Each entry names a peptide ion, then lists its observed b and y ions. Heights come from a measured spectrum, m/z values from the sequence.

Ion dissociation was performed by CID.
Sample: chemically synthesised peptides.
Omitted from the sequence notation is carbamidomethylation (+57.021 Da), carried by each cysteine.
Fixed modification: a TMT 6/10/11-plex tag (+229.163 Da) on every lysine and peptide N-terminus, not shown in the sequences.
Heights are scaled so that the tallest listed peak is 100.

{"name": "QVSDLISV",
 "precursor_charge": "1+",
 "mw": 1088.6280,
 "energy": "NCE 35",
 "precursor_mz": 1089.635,
 "ms2": {"358.229": [6, "b1"], "457.297": [6, "b2"], "544.329": [4, "b3"], "659.356": [57, "b4"], "772.440": [62, "b5"], "885.524": [100, "b6"], "972.556": [35, "b7"]}}

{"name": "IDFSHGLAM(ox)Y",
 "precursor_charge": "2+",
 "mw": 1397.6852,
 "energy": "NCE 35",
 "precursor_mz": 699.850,
 "ms2": {"329.117": [7, "y2"], "343.254": [12, "b1"], "400.154": [8, "y3"], "415.224": [4, "b5^2"], "443.735": [30, "b6^2"], "458.281": [11, "b2"], "500.277": [31, "b7^2"], "513.238": [2, "y4"], "528.726": [1, "y9^2"], "535.795": [69, "b8^2"], "570.259": [5, "y5"], "605.350": [4, "b3"], "609.313": [100, "b9^2"], "692.382": [5, "b4"], "707.318": [2, "y6"], "794.350": [1, "y7"], "829.441": [21, "b5"], "886.462": [8, "b6"], "941.419": [5, "y8"], "999.546": [20, "b7"], "1056.446": [4, "y9"], "1070.583": [15, "b8"]}}

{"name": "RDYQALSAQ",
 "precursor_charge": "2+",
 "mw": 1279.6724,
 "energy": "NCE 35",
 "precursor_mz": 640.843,
 "ms2": {"218.114": [7, "y2"], "305.146": [5, "y3"], "386.271": [1, "b1"], "418.230": [16, "y4"], "432.232": [22, "b5^2"], "488.774": [25, "b6^2"], "489.267": [19, "y5"], "501.298": [6, "b2"], "532.290": [100, "b7^2"], "567.809": [78, "b8^2"], "617.325": [23, "y6"], "664.362": [2, "b3"], "780.389": [5, "y7"], "792.420": [9, "b4"], "863.457": [20, "b5"], "976.541": [25, "b6"], "1063.573": [18, "b7"], "1134.610": [32, "b8"]}}

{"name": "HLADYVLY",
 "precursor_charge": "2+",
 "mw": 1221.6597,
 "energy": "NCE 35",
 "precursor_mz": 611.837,
 "ms2": {"295.165": [13, "y2"], "333.692": [2, "b4^2"], "415.224": [30, "b5^2"], "464.758": [100, "b6^2"], "480.313": [2, "b2"], "521.300": [78, "b7^2"], "551.350": [2, "b3"], "666.377": [4, "b4"], "829.441": [10, "b5"], "928.509": [44, "b6"], "1041.593": [4, "b7"]}}

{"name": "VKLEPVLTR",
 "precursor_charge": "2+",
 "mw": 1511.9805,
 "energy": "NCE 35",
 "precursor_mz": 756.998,
 "ms2": {"276.167": [1, "y2"], "329.239": [6, "b1"], "389.251": [3, "y3"], "464.815": [15, "b4^2"], "513.342": [5, "b5^2"], "562.876": [14, "b6^2"], "585.372": [100, "y5"], "592.882": [16, "y8^2"], "619.418": [13, "b7^2"], "669.942": [19, "b8^2"], "686.497": [15, "b2"], "714.414": [11, "y6"], "799.581": [8, "b3"], "827.499": [10, "y7"], "928.623": [80, "b4"], "1124.744": [8, "b6"], "1184.756": [15, "y8"], "1237.828": [8, "b7"], "1338.876": [15, "b8"]}}

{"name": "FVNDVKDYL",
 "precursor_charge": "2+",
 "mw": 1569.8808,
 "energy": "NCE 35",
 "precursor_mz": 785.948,
 "ms2": {"377.239": [7, "b1"], "476.307": [5, "b2"], "581.355": [8, "b6^2"], "590.350": [8, "b3"], "638.869": [100, "b7^2"], "705.377": [31, "b4"], "720.400": [11, "b8^2"], "767.450": [4, "y4"], "804.445": [3, "b5"], "866.518": [26, "y5"], "981.545": [3, "y6"], "1095.588": [8, "y7"], "1194.657": [7, "y8"]}}

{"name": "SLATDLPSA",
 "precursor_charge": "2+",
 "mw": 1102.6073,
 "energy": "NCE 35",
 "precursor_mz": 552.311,
 "ms2": {"177.087": [1, "y2"], "274.140": [53, "y3"], "387.224": [2, "y4"], "501.323": [2, "b3"], "502.251": [1, "y5"], "602.371": [1, "b4"], "717.398": [4, "b5"], "830.482": [100, "b6"]}}

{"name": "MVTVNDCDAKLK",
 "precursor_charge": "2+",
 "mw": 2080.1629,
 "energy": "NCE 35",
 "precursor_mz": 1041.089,
 "ms2": {"361.211": [12, "b1"], "376.276": [21, "y1"], "460.279": [23, "b2"], "489.360": [11, "y2"], "561.327": [19, "b3"], "596.860": [13, "y6^2"], "654.373": [2, "y7^2"], "660.395": [13, "b4"], "711.395": [3, "y8^2"], "760.929": [3, "y9^2"], "774.438": [10, "b5"], "796.912": [9, "b10^2"], "811.453": [9, "y10^2"], "846.618": [12, "y3"], "853.455": [9, "b11^2"], "860.987": [19, "y11^2"], "889.465": [61, "b6"], "917.655": [100, "y4"], "1049.496": [2, "b7"], "1164.523": [64, "b8"], "1192.712": [54, "y6"], "1235.560": [8, "b9"], "1307.739": [13, "y7"], "1421.782": [33, "y8"], "1520.851": [13, "y9"], "1592.818": [13, "b10"], "1621.898": [19, "y10"], "1705.902": [14, "b11"], "1720.967": [7, "y11"]}}

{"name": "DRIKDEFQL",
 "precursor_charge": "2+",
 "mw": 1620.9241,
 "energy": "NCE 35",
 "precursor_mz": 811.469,
 "ms2": {"345.197": [5, "b1"], "486.324": [5, "b4^2"], "501.298": [3, "b2"], "536.271": [10, "y4"], "543.837": [100, "b5^2"], "608.359": [19, "b6^2"], "614.382": [1, "b3"], "639.374": [55, "y8^2"], "681.893": [16, "b7^2"], "745.922": [65, "b8^2"], "971.640": [1, "b4"], "1008.556": [2, "y6"], "1086.667": [6, "b5"], "1121.640": [5, "y7"], "1277.741": [4, "y8"], "1362.778": [2, "b7"]}}

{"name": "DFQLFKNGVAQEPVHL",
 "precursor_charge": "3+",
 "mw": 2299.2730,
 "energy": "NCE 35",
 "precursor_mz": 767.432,
 "ms2": {"269.161": [8, "y2"], "345.197": [4, "b1"], "368.229": [1, "y3"], "465.282": [8, "y4"], "594.325": [1, "y5"], "619.371": [7, "b6^2"], "620.324": [3, "b3"], "676.392": [6, "b7^2"], "704.903": [8, "b8^2"], "710.909": [4, "y11^2"], "722.383": [1, "y6"], "733.408": [4, "b4"], "754.437": [18, "b9^2"], "789.956": [12, "b10^2"], "793.420": [4, "y7"], "840.985": [2, "y13^2"], "853.985": [26, "b11^2"], "880.477": [1, "b5"], "905.015": [7, "y14^2"], "918.506": [90, "b12^2"], "949.510": [1, "y9"], "967.033": [22, "b13^2"], "978.549": [5, "y15^2"], "1016.567": [100, "b14^2"], "1063.553": [3, "y10"]}}